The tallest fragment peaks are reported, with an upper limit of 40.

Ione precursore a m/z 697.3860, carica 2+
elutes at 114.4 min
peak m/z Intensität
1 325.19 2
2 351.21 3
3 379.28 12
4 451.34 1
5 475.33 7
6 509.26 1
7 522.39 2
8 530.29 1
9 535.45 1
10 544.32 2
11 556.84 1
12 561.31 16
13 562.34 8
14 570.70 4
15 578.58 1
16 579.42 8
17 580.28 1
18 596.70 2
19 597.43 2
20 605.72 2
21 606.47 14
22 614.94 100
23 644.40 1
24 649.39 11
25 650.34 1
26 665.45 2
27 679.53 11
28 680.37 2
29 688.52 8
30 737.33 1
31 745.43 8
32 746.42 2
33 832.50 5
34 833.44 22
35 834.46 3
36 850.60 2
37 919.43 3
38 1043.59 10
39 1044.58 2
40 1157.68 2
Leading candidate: [TMTpro]-GISSPSPINAF
Conf.: almost certain, 99%
Mods: a TMTpro tag on the N-terminus
Chemical formula: C57[13C]7H101N13[15N]2O19
Calculated monoisotopic mass: 1392.7574 Da
Precursor error: +0.1 ppm
Share of listed intensity explained: 38%
Bonds covered: 6 of 10
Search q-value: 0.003
Organism: Homo sapiens
Specificity: one end was not made by the enzyme
Residues whose order the peaks leave open: G1-I2, P5-S6, P7-I8, A10-F11
Peak annotations:
| m/z | ion |
|---|---|
| 351.21 | y3 |
| 561.31 | y5 |
| 745.43 | y7 |
| 832.50 | y8 |
| 919.43 | y9 |
| 475.33 | b2 |
| 562.34 | b3 |
| 649.39 | b4 |
| 833.44 | b6 |
| 1043.59 | b8 |
| 1157.68 | b9 |
| 688.52 | prec-H2O++ |
| 650.34 | b4 M+1 |
| 834.46 | b6 M+1 |
| 1044.58 | b8 M+1 |

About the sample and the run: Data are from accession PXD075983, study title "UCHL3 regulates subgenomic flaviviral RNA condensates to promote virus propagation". organism=Homo sapiens. Sample details: strain: HEK293; material: streptavidin pulldown of cell lysate; extract: biotinylated proteins (BASU proximity labelling, streptavidin enrichment); mixed conditions: ZIKV sfRNA-BoxB or control RNA motif, Zika virus or mock infection. Digestion of the proteins employed trypsin. Note that the data were acquired on Q Exactive HF with CID fragmentation. Fragment m/z values are accurate only to about 0.5.